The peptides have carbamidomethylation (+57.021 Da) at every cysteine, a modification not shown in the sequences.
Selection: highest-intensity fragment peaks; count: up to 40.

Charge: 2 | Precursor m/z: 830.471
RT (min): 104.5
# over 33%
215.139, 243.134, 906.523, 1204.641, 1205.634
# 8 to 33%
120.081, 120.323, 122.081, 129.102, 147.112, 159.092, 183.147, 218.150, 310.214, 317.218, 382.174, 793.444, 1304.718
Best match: ELLGGNGILTDFLVAK
Chance of being right: 0.90
Modified residues: none
Elemental formula: C76H126N18O23
Calculated monoisotopic mass: 1658.9243 Da
Share of listed intensity explained: 63%
Bonds covered: 7 of 15
Taxon: Solanum lycopersicum
Precursor neutral mass: 1658.927 Da
Annotation: y1 (147.112); y2 (218.150); y3 (317.218); y7 (793.444); y8 (906.523); y13 (1304.718); b2 (243.134); y1-H2O (129.102); a2 (215.139); immonium F (120.081)

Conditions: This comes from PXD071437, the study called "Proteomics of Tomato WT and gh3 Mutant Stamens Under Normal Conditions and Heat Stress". This sample is of Solanum lycopersicum origin. Conditions of this sample: strain: Micro-Tom; material: stamens from 10 mm floral buds. Proteolysis: trypsin. MS instrument: Q Exactive.